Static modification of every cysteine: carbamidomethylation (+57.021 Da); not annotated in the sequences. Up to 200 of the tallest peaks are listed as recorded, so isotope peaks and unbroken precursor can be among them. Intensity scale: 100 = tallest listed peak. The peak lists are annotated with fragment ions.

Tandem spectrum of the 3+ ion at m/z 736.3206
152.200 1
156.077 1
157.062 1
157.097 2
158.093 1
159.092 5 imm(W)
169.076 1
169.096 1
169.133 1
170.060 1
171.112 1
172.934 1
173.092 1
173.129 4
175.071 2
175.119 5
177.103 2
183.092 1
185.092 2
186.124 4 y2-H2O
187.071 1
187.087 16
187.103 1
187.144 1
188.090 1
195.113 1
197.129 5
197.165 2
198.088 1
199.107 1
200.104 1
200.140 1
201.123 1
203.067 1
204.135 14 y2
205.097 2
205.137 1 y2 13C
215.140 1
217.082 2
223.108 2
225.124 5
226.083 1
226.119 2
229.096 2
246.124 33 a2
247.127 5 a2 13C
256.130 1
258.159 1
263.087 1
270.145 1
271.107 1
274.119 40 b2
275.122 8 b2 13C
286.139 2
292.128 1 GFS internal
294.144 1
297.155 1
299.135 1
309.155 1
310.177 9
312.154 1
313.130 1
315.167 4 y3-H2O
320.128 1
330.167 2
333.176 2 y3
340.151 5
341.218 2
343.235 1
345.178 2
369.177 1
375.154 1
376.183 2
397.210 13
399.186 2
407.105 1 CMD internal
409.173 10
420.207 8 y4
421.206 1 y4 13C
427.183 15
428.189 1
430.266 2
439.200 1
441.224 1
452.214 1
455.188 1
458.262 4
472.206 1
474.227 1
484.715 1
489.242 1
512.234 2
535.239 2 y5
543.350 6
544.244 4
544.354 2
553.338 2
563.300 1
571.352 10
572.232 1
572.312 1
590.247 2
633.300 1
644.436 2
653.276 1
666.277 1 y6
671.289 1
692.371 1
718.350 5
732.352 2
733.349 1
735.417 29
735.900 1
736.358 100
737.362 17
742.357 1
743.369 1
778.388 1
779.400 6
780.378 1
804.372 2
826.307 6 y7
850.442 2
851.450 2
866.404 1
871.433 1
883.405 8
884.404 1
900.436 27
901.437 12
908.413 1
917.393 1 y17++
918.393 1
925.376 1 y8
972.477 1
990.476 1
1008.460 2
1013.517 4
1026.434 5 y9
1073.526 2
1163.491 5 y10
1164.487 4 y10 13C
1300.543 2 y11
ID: SWVGFSGGQHHTVCMDSEGK at M+1 (very likely, 90%)
Backbone bonds with an ion: 12 of 19
Protein: Regulator of chromosome condensation (RCC1, P18754)
Protein positions: 295-314
Neutral mass: 2205.940 Da (M+1 peak)
Order not shown by the fragments: S1-W2, G4-Q9, G19-K20

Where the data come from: Taxon: Homo sapiens. Colon mucosal biopsies from gastrointestinal healthy rheumatoid arthritis patients were analysed by label-free proteomics to look for inflammatory bowel disease-related changes. This submission holds only the 11 rheumatoid arthritis patients, each biopsy run in technical triplicate; ulcerative colitis and control samples were deposited separately. Recorded for this sample: material: colon mucosa biopsy; clinical group: rheumatoid arthritis, gastrointestinal healthy; method: label-free LC-MS/MS, Q Exactive Plus, positive DDA. Proteins were subjected to digestion with trypsin. Fragmentation used: HCD.